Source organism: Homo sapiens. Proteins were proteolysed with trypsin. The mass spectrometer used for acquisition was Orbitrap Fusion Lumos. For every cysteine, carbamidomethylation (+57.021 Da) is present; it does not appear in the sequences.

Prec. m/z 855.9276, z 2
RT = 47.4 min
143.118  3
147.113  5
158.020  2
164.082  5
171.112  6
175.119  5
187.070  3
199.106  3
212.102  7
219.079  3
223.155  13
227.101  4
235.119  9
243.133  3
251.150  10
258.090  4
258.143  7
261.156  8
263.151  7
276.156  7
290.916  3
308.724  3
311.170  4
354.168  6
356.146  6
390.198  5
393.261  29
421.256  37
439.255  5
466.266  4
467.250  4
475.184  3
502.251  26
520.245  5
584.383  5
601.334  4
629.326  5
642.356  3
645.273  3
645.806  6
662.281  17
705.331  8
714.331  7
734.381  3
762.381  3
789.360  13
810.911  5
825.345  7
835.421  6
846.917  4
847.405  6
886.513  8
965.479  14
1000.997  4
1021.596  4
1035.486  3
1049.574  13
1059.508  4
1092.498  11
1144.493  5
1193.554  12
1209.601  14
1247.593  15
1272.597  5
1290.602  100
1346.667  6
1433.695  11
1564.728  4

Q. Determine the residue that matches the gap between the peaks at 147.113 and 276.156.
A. That is a gap of 129.043, so it matches glutamate (E) (residue mass 129.043).

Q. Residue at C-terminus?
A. Lysine, i.e. K.

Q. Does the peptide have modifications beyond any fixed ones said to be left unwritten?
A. No, there is none to report.

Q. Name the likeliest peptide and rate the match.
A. AVLHPTGPLYCPEEK
Confidence: very strong

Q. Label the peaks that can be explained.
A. [(143.118, "a2"), (147.113, "y1"), (171.112, "b2"), (199.106, "internal PT"), (223.155, "internal LH-CO"), (227.101, "internal PE"), (235.119, "internal HP"), (251.150, "internal LH"), (258.090, "internal CP"), (258.143, "y2-H2O"), (276.156, "y2"), (356.146, "internal PEE"), (393.261, "a4"), (421.256, "b4"), (466.266, "internal PTGPL"), (502.251, "y4"), (629.326, "internal PTGPLY"), (645.806, "y11++"), (662.281, "y5"), (705.331, "y12-H2O++"), (714.331, "y12++"), (825.345, "y6"), (846.917, "prec-H2O++"), (847.405, "prec-NH3++"), (886.513, "b9"), (1035.486, "y8"), (1049.574, "b10"), (1092.498, "y9"), (1193.554, "y10"), (1209.601, "b11"), (1272.597, "y11-H2O"), (1290.602, "y11"), (1564.728, "b14")]
Apparently also in the isolation window: MSGECAPNVSVSVSTSHTTISGGGSR, charge 3, m/z 855.72; its peaks: y1 175.119, b2 219.079, y6 520.245, y8 734.381, y9 835.421, y13 1247.593, y14 1346.667, y15 1433.695